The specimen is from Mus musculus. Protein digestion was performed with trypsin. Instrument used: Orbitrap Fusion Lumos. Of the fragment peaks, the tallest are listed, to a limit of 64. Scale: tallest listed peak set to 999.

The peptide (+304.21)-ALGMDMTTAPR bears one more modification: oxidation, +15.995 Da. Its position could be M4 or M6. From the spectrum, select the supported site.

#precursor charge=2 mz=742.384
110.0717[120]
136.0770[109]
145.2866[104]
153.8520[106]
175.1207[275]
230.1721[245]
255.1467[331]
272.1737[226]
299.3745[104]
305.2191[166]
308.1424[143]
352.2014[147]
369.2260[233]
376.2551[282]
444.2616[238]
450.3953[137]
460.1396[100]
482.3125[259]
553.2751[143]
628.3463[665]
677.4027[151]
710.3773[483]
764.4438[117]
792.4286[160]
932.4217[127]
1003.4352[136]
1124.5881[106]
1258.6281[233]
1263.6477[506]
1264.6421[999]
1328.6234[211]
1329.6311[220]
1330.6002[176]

A fit to b4 at 677.4027 and b5 at 792.4286 is obtained with M6 and not with M4. The modified residue is M6: (+304.21)-ALGMDM(+15.99)TTAPR.

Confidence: confident, 99%
Labelled peaks: y1 175.1207, y2 272.1737, y4 444.2616, b1 376.2551, b4 677.4027, b5 792.4286, y2-NH3 255.1467, y6-CH4SO 628.3463, intact tag 305.2191